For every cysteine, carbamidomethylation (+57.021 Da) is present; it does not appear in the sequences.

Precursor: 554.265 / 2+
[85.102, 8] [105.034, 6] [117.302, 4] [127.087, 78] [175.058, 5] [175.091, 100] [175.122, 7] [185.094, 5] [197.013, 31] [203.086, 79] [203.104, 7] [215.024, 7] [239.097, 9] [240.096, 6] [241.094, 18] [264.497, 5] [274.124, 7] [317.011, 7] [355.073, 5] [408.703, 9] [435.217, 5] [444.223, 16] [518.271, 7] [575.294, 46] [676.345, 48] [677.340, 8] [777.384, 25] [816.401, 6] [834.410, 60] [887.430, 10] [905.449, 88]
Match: AMAGTTGNASAR 0.99
Formula: C42H74N16O17S
Backbone bonds with an ion: 7 of 11
Stretches of unproven order: A1-M2, N8-A11
Annotation: 175.091 = a2; 905.449 = y10; 203.086 = b2; 834.410 = y9; 676.345 = y7; 575.294 = y6; 777.384 = y8; 444.223 = y10-H2O++; 887.430 = y10-H2O; 408.703 = y9-H2O++; 175.122 = y1; 518.271 = y5; 203.104 = internal-TT; 274.124 = b3; 816.401 = y9-H2O; 185.094 = internal-TT-H2O

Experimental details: The sample was digested using trypsin. The peptides were measured on Q Exactive.